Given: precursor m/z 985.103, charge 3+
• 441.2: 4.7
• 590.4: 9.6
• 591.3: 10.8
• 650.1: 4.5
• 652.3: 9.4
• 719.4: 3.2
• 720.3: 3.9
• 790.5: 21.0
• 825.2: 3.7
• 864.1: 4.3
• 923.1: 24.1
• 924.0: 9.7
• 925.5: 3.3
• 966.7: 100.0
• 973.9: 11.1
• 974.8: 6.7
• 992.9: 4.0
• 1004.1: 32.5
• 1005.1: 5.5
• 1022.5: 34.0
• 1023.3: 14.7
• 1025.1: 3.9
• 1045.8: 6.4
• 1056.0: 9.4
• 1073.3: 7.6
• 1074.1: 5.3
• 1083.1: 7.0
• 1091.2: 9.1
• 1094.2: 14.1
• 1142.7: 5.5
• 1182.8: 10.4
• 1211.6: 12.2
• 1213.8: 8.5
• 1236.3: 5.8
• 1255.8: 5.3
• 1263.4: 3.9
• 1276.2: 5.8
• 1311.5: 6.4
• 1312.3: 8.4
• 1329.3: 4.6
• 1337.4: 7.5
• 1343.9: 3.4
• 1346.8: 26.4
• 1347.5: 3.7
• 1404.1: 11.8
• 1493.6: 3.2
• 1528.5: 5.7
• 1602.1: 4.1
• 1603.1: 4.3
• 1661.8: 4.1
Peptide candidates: {"TS[Phospho]LTS[Phospho]VDSASPSPAYELLLAAEGEAADK": "speculative", "TSLT[Phospho]S[Phospho]VDSASPSPAYELLLAAEGEAADK": "speculative", "TS[Phospho]LT[Phospho]SVDSASPSPAYELLLAAEGEAADK": "speculative", "T[Phospho]SLTS[Phospho]VDSASPSPAYELLLAAEGEAADK": "speculative"}
The doubt is over which residue is modified.
Observed mass: 2952.287 Da
Assigned peaks, taking the likeliest candidate:
• 441.2: 4.7 = n/a
• 590.4: 9.6 = y6
• 591.3: 10.8 = n/a
• 650.1: 4.5 = n/a
• 652.3: 9.4 = n/a
• 719.4: 3.2 = y7
• 720.3: 3.9 = n/a
• 790.5: 21.0 = y8
• 825.2: 3.7 = n/a
• 864.1: 4.3 = n/a
• 923.1: 24.1 = y18++
• 924.0: 9.7 = n/a
• 925.5: 3.3 = n/a
• 966.7: 100.0 = y19++
• 973.9: 11.1 = n/a
• 974.8: 6.7 = n/a
• 992.9: 4.0 = n/a
• 1004.1: 32.5 = n/a
• 1005.1: 5.5 = n/a
• 1022.5: 34.0 = b9
• 1023.3: 14.7 = n/a
• 1025.1: 3.9 = n/a
• 1045.8: 6.4 = y21++
• 1056.0: 9.4 = n/a
• 1073.3: 7.6 = n/a
• 1074.1: 5.3 = n/a
• 1083.1: 7.0 = n/a
• 1091.2: 9.1 = n/a
• 1094.2: 14.1 = y22-H2O++
• 1142.7: 5.5 = n/a
• 1182.8: 10.4 = b22++ or y12-H2O
• 1211.6: 12.2 = n/a
• 1213.8: 8.5 = n/a
• 1236.3: 5.8 = y24++
• 1255.8: 5.3 = n/a
• 1263.4: 3.9 = n/a
• 1276.2: 5.8 = n/a
• 1311.5: 6.4 = n/a
• 1312.3: 8.4 = n/a
• 1329.3: 4.6 = n/a
• 1337.4: 7.5 = n/a
• 1343.9: 3.4 = n/a
• 1346.8: 26.4 = b26++
• 1347.5: 3.7 = n/a
• 1404.1: 11.8 = b27++
• 1493.6: 3.2 = n/a
• 1528.5: 5.7 = n/a
• 1602.1: 4.1 = n/a
• 1603.1: 4.3 = n/a
• 1661.8: 4.1 = n/a

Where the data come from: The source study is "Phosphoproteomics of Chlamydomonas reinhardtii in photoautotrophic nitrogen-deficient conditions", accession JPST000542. The study asks which phosphorylation events depend on the kinase TAR1 in Chlamydomonas reinhardtii under photoautotrophic nitrogen-deficient conditions with air containing 5% CO2. Wild type, the tar1-1 mutant and a third line (C1, probably a complemented line) were sampled at 0, 0.5 and 6 h, with four replicates each, for phosphoproteomics. Experimental condition: organism: Chlamydomonas reinhardtii; material: cells; genotype: tar1-1 mutant; medium: photoautotrophic, nitrogen-deficient, air with 5% CO2. Enzyme used for proteolysis: trypsin. Instrument = LTQ Orbitrap. Expect fragment mass errors of up to 0.5 m/z.